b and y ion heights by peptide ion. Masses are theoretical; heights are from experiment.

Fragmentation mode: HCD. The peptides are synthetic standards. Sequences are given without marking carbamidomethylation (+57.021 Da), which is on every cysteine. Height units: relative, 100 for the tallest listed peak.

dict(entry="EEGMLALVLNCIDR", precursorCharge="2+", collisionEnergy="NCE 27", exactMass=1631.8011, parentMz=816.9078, mz=np.array([1374.723,1317.702,1186.661,1073.577,1002.540,956.512,889.456,843.428,790.388,744.360,677.304,631.276,593.834,563.261,560.238,447.154,403.230,316.114,290.146,259.092,175.119]), RelativeIntensity=np.array([12,4,47,100,89,2,92,11,88,15,44,18,2,10,9,15,3,23,7,6,10]), ann=["y12","y11","y10","y9","y8","b9","y7","b8","y6","b7","y5","b6","y10^2","y4","b5","b4","y3","b3","y2","b2","y1"])

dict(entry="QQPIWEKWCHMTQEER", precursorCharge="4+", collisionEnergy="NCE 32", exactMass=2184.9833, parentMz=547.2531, mz=np.array([1276.520,1090.440,965.440,930.410,916.914,860.372,793.351,767.332,702.811,662.310,643.963,638.763,611.612,573.917,561.263,545.724,511.891,468.876,465.709,433.204,397.179,331.659,304.162,257.124,175.119]), RelativeIntensity=np.array([9,12,3,15,16,100,31,38,41,66,90,29,17,44,28,12,2,4,14,16,3,2,32,13,17]), ann=["y9","y8","y14^2","y7","y13^2","y12^2","y6","y11^2","y10^2","y5","y14^3","y9^2","y13^3","y12^3","y4","y8^2","y11^3","y10^3","y7^2","y3","y6^2","y5^2","y2","b2","y1"])

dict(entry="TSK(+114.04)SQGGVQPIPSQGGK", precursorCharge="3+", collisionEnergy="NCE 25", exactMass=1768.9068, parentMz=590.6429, mz=np.array([987.485,911.495,859.427,791.421,783.436,760.358,703.337,686.383,646.315,599.315,573.299,542.773,518.257,494.246,476.246,456.251,431.225,430.217,392.222,389.214,380.683,287.153,261.156,189.087]), RelativeIntensity=np.array([17,4,20,3,100,10,2,3,4,3,69,6,2,18,3,3,4,8,13,1,2,5,1,4]), ann=["b9","y9","b8","y15^2","y8","b7","b6","y7","b5","b11^2","y6","b10^2","b4","b9^2","y5","y9^2","b3","b8^2","y8^2","y4","b7^2","y6^2","y3","b2"])

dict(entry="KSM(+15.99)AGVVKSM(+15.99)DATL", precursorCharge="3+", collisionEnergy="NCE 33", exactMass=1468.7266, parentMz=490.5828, mz=np.array([817.460,781.376,689.365,669.823,619.299,590.297,583.781,526.267,491.228,490.260,452.750,434.207,363.170,295.652,246.118,233.150,216.134,132.102]), RelativeIntensity=np.array([3,2,19,3,7,23,46,15,12,7,3,8,6,2,6,54,4,100]), ann=["b8","y7","b7","b13^2","b12^2","b6","b11^2","b10^2","b5","y9^2","b9^2","b4","b3","b6^2","b5^2","y2","b2","y1"])

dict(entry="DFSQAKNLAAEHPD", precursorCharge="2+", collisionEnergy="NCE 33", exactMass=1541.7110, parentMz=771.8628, mz=np.array([1312.628,1193.591,1175.569,1065.532,994.495,975.489,904.452,866.400,791.368,752.357,714.349,705.344,656.818,640.815,639.273,568.236,549.230,478.193,368.156,263.103,231.098]), RelativeIntensity=np.array([13,5,18,15,16,6,7,12,7,7,14,4,27,14,11,8,9,5,23,20,100]), ann=["b12","y11","b11","y10","y9","b9","b8","y8","b7","y7","y13^2","b13^2","b12^2","y12^2","y6","y5","b5","b4","y3","b2","y2"])

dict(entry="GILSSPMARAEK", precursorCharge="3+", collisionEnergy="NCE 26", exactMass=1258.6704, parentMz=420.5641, mz=np.array([976.488,889.456,802.424,705.371,574.331,545.290,503.294,488.748,445.232,401.716,353.189,347.193,284.197,171.113,147.113]), RelativeIntensity=np.array([10,15,45,11,10,85,2,60,60,100,2,1,4,23,7]), ann=["y9","y8","y7","y6","y5","y10^2","y4","y9^2","y8^2","y7^2","y6^2","y3","b3","b2","y1"])

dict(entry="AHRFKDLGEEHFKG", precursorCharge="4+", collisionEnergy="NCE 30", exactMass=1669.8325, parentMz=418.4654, mz=np.array([803.368,755.395,746.347,660.826,640.368,617.304,592.296,533.939,527.775,516.243,512.273,488.262,463.254,458.730,440.886,434.743,402.188,378.201,365.204,351.203,320.688,309.156,244.634,209.103,204.134,183.106]), RelativeIntensity=np.array([52,17,10,52,10,24,48,34,62,24,14,100,34,24,34,21,41,55,28,86,52,31,79,62,52,14]), ann=["y7","b6","y6","b11^2","b5","y5","b10^2","y13^3","b9^2","y9^2","b4","y4","b8^2","y8^2","b11^3","b7^2","y7^2","b6^2","b3","y3","b5^2","y5^2","y4^2","b2","y2","b3^2"])

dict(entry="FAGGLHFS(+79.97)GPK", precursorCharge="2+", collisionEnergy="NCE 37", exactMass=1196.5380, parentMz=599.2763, mz=np.array([979.440,583.299,333.156,301.187,276.134,244.166,219.113,147.113]), RelativeIntensity=np.array([13,29,22,60,16,60,100,55]), ann=["y9","b6","b4","y3","b3","y2","b2","y1"])

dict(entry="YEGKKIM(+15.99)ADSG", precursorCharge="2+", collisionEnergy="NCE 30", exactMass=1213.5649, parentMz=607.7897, mz=np.array([1052.508,922.466,866.444,865.445,737.350,719.409,570.274,526.758,526.258,496.171,469.244,461.737,433.726,350.135,293.113,278.098,163.071]), RelativeIntensity=np.array([14,71,12,5,15,11,28,100,22,7,9,40,5,9,57,7,20]), ann=["b9","y9","b7","y8","y7","b6","b10^2","b9^2","y10^2","y5","b8^2","y9^2","b7^2","b3","b2","y3","y2"])

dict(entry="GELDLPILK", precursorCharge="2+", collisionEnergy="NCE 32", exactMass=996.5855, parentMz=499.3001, mz=np.array([811.529,738.403,698.445,583.418,528.266,470.334,415.182,406.268,373.281,300.155,292.213,260.197,187.071,147.113]), RelativeIntensity=np.array([82,1,98,63,1,100,7,5,4,7,1,28,71,13]), ann=["y7","b7","y6","y5","b5","y4","b4","y7^2","y3","b3","y5^2","y2","b2","y1"])

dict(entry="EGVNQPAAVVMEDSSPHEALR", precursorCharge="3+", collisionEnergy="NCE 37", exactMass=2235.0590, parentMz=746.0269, mz=np.array([1469.705,1370.637,1271.568,1140.528,1011.485,896.458,809.426,722.394,685.822,636.288,625.342,528.241,488.283,400.183,361.701,359.240,313.174,288.203,286.140,187.071,175.119]), RelativeIntensity=np.array([15,62,100,56,48,89,18,75,8,17,18,13,17,11,27,19,9,12,16,52,69]), ann=["y13","y12","y11","y10","y9","y8","y7","y6","y12^2","y11^2","y5","b5","y4","b4","y6^2","y3","y5^2","y2","b3","b2","y1"])

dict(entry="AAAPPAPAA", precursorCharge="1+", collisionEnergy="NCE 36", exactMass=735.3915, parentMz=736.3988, mz=np.array([594.325,523.287,479.261,426.235,408.224,329.182,311.171,258.145,214.119,161.092,143.081]), RelativeIntensity=np.array([2,100,6,15,13,7,8,64,6,2,5]), ann=["y7","y6","b6","y5","b5","y4","b4","y3","b3","y2","b2"])

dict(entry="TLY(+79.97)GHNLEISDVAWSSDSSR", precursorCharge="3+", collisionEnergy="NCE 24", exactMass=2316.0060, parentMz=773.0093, mz=np.array([1493.667,1323.562,1196.518,1121.503,1051.944,1008.419,994.459,895.390,840.377,824.353,747.337,711.819,662.284,638.274,604.771,561.255,551.242,504.713,464.210,412.680,215.139,175.119]), RelativeIntensity=np.array([24,14,8,17,17,20,7,76,15,100,35,51,99,77,5,13,29,15,11,15,7,4]), ann=["b13","b11","y11","b9","y18^2","b8","y9","y8","b14^2","y7","b13^2","b12^2","b11^2","y6","b10^2","b9^2","y5","b8^2","y4","y7^2","b2","y1"])

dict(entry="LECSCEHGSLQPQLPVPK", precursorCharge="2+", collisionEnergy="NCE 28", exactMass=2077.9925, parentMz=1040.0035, mz=np.array([1639.720,1301.525,1300.737,1173.466,1163.678,918.940,918.424,916.329,906.541,868.890,838.925,820.364,778.482,763.822,553.371,440.287,244.166]), RelativeIntensity=np.array([22,81,23,11,40,48,17,22,18,11,11,12,100,10,7,68,100]), ann=["b14","b11","y12","b10","y11","y16^2","b16^2","b7","y8","b15^2","y15^2","b14^2","y7","b13^2","y5","y4","y2"])